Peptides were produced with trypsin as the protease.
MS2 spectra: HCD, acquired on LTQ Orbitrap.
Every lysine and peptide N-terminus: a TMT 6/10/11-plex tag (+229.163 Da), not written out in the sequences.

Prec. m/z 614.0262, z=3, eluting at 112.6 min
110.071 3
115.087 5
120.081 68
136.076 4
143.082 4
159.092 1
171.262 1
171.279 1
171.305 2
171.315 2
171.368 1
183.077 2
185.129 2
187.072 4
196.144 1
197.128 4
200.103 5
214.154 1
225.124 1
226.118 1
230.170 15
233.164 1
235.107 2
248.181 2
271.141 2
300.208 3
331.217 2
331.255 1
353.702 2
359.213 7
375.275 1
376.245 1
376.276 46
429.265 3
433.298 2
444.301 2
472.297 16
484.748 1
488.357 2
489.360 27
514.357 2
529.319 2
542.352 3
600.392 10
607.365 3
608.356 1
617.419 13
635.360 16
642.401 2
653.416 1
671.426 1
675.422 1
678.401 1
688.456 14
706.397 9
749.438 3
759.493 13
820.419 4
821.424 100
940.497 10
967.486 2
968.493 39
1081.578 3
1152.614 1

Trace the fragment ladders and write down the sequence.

Given a precursor m/z of 614.0262 and a charge of 3+, the neutral mass equals 1839.057 Da.

y fragments, read from the C-terminus, starting with one water and one proton (19.018):
y1 376.276: +357.258 = K(+229.16)
y2 489.360: +113.084 = L/I
y3 617.419: +128.059 = Q
y4 688.456: +71.037 = A
y5 759.493: +71.037 = A
Going from the last y ion to the whole peptide (MH+): 1080.57 = an open gap

b series, N-terminal end first, starting from the mass of a proton (1.007):
b1 359.213: +358.206 = E with the terminal +229.16
b2 472.297: +113.084 = L/I
b3 635.360: +163.063 = Y
b4 706.397: +71.037 = A
b5 821.424: +115.027 = D
b6 968.493: +147.069 = F
b7 1081.578: +113.085 = L/I
b8 1152.614: +71.036 = A

Match = ELYADFIAAQIK, mass (calc.) = 1839.055 Da. These steps cannot tell L from I.

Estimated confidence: 99%
Assigned peaks: 376.276 y1; 489.360 y2; 617.419 y3; 688.456 y4; 759.493 y5; 359.213 b1; 472.297 b2; 635.360 b3; 706.397 b4; 821.424 b5; 968.493 b6; 1081.578 b7; 1152.614 b8; 600.392 y3-17; 671.426 y4-17; 331.217 a1; 444.301 a2; 607.365 a3; 678.401 a4; 940.497 a6; 608.356 precursor-17^3; 115.087 internal-AA-28; 143.082 internal-AA; 185.129 internal-IA; 187.072 internal-AD; 200.103 internal-AQ; 235.107 internal-YA; 271.141 internal-AAQ; 120.081 immonium F; 136.076 immonium Y; 230.170 whole tag